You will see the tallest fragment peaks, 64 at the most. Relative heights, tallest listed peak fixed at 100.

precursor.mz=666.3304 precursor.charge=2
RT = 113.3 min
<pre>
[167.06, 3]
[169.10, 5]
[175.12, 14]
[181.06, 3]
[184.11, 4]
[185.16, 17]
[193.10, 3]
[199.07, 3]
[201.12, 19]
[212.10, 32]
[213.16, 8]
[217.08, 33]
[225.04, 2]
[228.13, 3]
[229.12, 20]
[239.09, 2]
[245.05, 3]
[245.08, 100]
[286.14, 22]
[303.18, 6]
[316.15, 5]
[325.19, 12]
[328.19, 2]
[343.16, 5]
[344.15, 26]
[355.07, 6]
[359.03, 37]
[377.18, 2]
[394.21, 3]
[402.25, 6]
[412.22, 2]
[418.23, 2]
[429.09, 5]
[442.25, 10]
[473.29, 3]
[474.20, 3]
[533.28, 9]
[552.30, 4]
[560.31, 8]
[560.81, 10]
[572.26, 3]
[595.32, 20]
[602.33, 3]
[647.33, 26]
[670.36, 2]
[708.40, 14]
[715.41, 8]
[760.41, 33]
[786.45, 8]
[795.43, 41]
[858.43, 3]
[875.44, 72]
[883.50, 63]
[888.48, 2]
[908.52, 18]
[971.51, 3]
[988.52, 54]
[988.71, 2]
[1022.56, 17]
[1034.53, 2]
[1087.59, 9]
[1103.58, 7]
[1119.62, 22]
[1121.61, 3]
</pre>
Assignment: DEVLDLNMVQR
How sure: 0.30
Alternatives: DEVLDINMVQR (prob. 0.30); DEVIDLNMVQR (prob. 0.30)
The I/L forms fit the peaks equally well.
Measured neutral mass: 1330.646 Da
What each peak is (top candidate): 175.12 is y1, 303.18 is y2, 402.25 is y3, 533.28 is y4, 647.33 is y5, 760.41 is y6, 875.44 is y7, 988.52 is y8, 1087.59 is y9, 245.08 is b2, 344.15 is b3, 572.26 is b5, 217.08 is a2, 316.15 is a3, 185.16 is int. VL-CO, 201.12 is int. EV-CO, 213.16 is int. VL, 228.13 is int. LN, 229.12 is int. EV, 328.19 is int. VLD, 343.16 is int. DLN, 474.20 is int. DLNM

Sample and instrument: Sample conditions: organism: Methanomassiliicoccus luminyensis; strain: DSM 25720; material: cells; extract: whole cell extract; time: 10 days growth. Proteolysis: trypsin. The mass spectrometer used was Q Exactive, with HCD as the fragmentation method.